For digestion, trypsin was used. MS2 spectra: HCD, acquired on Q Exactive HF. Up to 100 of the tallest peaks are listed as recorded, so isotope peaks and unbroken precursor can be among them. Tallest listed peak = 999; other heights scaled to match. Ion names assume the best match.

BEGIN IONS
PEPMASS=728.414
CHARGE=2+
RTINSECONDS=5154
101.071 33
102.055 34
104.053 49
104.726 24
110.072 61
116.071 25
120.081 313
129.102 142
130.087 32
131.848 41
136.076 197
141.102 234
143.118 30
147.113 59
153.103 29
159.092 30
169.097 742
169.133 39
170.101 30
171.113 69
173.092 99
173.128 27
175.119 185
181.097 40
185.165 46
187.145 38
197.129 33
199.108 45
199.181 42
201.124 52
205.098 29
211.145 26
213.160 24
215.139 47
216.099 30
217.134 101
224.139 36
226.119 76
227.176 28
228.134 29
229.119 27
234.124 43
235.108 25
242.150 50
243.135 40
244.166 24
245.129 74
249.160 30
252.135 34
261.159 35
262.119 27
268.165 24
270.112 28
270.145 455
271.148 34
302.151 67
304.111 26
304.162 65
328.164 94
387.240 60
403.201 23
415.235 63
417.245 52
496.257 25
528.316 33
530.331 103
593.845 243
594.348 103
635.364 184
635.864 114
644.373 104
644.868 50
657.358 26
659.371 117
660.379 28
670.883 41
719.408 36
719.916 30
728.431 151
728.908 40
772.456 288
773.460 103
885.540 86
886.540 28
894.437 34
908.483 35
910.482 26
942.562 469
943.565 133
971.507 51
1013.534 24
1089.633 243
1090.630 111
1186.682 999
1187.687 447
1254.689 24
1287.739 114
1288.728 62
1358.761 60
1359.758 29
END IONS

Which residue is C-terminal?
Arginine (R).

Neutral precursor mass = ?
1454.813 Da, from (m/z − 1.00728) × 2.

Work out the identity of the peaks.
1186.682 [y_10], 169.097 [b_2], 942.562 [y_8], 270.145 [b_3], 1187.687 [y_10 M+1], 120.081 [Imm-F], 772.456 [y_6], 593.845 [y_10^2+], 1089.633 [y_9], 141.102 [a_2], 175.119 [y_1], 635.364 [y_11-H2O^2+], 943.565 [y_8 M+1], 659.371 [y_5], 1287.739 [y_11], 635.864 [y_11-H2O^2+ M+1], 1090.630 [y_9 M+1], 644.373 [y_11^2+], 773.460 [y_6 M+1], 530.331 [y_4], 594.348 [y_10^2+ M+1], 217.134 [internal PF-CO], 173.092 [internal AT], 885.540 [y_7], 245.129 [internal PF], 171.113 [internal GI], 302.151 [internal PFG], 304.162 [y_2], 415.235 [internal PFGI], 1358.761 [y_12], 417.245 [y_3], 242.150 [a_3], 215.139 [internal LE-CO], 199.108 [internal TP], 199.181 [internal IL-CO], 670.883 [y_12-H2O^2+], 181.097 [internal TP-H2O], 243.135 [internal LE], 719.408 [prec-H2O^2+], 908.483 [b_9-H2O], 271.148 [b_3 M+1], 252.135 [b_3-H2O], 102.055 [Imm-E], 528.316 [internal PFGIL], 170.101 [b_2 M+1], 719.916 [prec-H2O^2+ M+1], 143.118 [internal GI-CO], 205.098 [internal FG], 1359.758 [y_12 M+1], 660.379 [y_5 M+1], 227.176 [internal IL], 886.540 [y_7 M+1], 657.358 [internal PFGILE], 496.257 [b_5-H2O]

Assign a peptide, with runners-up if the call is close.
PATPFGILELLER
ID confidence: 0.99

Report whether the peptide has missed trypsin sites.
No, none.

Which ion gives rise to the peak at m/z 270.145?
The peak at m/z 270.145 belongs to b_3, i.e. the first 3 residues (PAT), charge 1+.

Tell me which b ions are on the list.
b2 and b3.

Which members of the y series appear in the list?
y1, y2, y3, y4, y5, y6, y7, y8, y9, y10, y11 and y12.